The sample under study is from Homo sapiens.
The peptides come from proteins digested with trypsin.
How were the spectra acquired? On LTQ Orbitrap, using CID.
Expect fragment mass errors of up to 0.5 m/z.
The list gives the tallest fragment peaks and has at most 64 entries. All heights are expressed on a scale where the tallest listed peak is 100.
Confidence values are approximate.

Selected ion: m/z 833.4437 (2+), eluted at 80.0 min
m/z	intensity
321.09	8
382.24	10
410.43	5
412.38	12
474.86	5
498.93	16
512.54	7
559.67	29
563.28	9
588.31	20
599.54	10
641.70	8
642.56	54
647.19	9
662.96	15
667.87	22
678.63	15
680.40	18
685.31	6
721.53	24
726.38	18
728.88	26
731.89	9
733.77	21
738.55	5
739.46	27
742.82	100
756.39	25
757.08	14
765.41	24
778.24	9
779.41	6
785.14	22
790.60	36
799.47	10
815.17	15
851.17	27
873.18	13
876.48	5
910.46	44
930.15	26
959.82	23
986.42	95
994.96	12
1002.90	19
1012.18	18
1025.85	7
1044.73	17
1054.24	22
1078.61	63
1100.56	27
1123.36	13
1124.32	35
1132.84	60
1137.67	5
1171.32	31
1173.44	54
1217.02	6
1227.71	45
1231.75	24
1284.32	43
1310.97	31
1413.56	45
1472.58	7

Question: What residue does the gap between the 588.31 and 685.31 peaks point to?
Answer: The match is proline (P): gap 97.00, residue mass 97.05.

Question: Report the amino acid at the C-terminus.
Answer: Y (tyrosine).

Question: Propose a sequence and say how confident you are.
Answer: IITM[Oxidation]LPTSINAIEAY
Conf.: 0.99

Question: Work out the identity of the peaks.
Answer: 382.24 y3 | 680.40 y6 | 1078.61 y10 | 474.86 b4 | 588.31 b5 | 685.31 b6 | 873.18 b8 | 986.42 b9 | 1100.56 b10 | 1171.32 b11 | 1413.56 b13

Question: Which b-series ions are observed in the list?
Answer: b4, b5, b6, b8, b9, b10, b11 and b13.

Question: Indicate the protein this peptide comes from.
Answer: 3-hydroxyisobutyrate dehydrogenase, mitochondrial (HIBADH, P31937), residues 99 to 113.